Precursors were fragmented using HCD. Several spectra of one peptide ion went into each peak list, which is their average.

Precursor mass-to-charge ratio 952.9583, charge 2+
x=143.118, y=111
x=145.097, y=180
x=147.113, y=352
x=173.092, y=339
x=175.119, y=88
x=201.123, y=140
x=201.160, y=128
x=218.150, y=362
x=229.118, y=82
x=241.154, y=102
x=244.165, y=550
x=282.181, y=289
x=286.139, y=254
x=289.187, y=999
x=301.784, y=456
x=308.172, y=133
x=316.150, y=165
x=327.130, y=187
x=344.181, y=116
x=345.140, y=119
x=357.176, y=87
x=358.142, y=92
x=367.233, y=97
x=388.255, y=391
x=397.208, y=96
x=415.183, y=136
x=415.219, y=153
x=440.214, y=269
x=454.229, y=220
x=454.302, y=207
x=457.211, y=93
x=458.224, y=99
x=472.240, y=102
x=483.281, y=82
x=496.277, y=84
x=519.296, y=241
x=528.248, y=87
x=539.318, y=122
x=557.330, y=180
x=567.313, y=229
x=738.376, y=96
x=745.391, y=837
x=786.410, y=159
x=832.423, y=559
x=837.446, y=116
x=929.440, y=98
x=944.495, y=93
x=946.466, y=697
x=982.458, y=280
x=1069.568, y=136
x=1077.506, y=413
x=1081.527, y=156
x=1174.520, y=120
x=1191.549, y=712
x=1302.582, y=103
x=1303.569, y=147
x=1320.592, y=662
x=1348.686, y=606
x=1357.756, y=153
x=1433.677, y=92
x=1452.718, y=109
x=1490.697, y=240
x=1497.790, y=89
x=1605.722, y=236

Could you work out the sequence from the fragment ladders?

The neutral mass is 1903.902 Da for the 2+ precursor at m/z 952.9583.

y series, reading in from the C-terminus, initial value water plus a proton (19.018):
y1 147.113: +128.095 = K
y2 218.150: +71.037 = A
y3 289.187: +71.037 = A
y4 388.255: +99.068 = V
y5 519.296: +131.041 = M
y7 745.391: +226.095 = possibly E + P
y8 832.423: +87.032 = S
y9 946.466: +114.043 = N
y10 1077.506: +131.040 = M
y11 1191.549: +114.043 = N
y12 1320.592: +129.043 = E
y13 1433.677: +113.085 = L/I
y14 1490.697: +57.020 = G
y15 1605.722: +115.025 = D
Step from the last y ion to MH+: 299.19 = residues left unassigned

From the N-terminus, the b series, with one proton (1.007) as its origin:
b2 173.092: +172.085 = possibly A + T
b4 415.219: +242.127 = possibly E + L/I, or K + N
b5 472.240: +57.021 = G

Across the two ladders, b 173.092 to the complement of y 1605.722: 127.10 = L/I(+14.02)

From these steps alone: (172.085 Da)L(me)DGLENMNS(226.095 Da)MVAAK. L stands for leucine or isoleucine, which have the same mass.

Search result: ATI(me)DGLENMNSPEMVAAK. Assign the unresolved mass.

- AT: calculated 172.085, observed 172.085
- PE: calculated 226.095, observed 226.095
Peptide mass: 1903.902 Da (calculated).

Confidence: 99%
Labelled peaks:
145.097 a2
147.113 y1
173.092 b2
201.123 y2-NH3
218.150 y2
282.181 b3-H2O
286.139 internal-DGL
289.187 y3
344.181 internal-TI(me)D
357.176 internal-LEN
358.142 internal-PEM
388.255 y4
397.208 b4-H2O
415.183 internal-DGLE
415.219 b4
454.229 b5-H2O
457.211 internal-PEMV
472.240 b5
519.296 y5
528.248 internal-PEMVA
567.313 b6-H2O
745.391 y7
832.423 y8
929.440 y9-NH3
946.466 y9
1077.506 y10
1174.520 y11-NH3
1191.549 y11
1302.582 y12-H2O
1303.569 y12-NH3
1320.592 y12
1433.677 y13
1490.697 y14
1605.722 y15